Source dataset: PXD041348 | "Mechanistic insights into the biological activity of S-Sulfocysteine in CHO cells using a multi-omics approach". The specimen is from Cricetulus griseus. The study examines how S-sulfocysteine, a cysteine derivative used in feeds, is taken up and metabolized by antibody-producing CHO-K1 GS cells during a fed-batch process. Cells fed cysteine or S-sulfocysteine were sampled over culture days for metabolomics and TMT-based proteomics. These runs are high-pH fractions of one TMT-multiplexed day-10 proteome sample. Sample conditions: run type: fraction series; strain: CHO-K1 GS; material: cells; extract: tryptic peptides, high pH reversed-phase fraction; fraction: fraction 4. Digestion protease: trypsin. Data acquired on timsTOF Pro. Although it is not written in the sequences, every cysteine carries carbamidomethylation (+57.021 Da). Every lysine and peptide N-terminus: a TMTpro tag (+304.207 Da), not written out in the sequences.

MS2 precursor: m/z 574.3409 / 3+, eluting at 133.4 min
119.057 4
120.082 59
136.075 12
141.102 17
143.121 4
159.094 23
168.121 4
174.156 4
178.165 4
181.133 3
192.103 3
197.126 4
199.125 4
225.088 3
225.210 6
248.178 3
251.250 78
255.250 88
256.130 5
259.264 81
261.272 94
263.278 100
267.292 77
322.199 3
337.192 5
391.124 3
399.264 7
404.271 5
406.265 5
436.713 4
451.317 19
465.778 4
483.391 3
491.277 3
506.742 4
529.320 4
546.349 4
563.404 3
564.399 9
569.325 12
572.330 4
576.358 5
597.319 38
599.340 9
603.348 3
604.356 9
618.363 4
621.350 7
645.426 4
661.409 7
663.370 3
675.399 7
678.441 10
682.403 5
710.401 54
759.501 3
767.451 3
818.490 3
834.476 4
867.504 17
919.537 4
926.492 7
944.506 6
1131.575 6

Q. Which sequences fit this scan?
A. EYLFSVNIK (prob. 99%)

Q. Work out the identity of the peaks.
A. 120.082 -> imm F; 710.401 -> b3; 597.319 -> b2; 451.317 -> y1; 569.325 -> a2; 136.075 -> imm Y; 678.441 -> y3; 564.399 -> y2; 661.409 -> y3-NH3; 926.492 -> b5-H2O; 944.506 -> b5; 406.265 -> a1; 682.403 -> a3; 759.501 -> y4-H2O

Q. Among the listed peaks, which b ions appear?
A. b2, b3 and b5.

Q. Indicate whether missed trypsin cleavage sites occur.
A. Missed cleavages: none.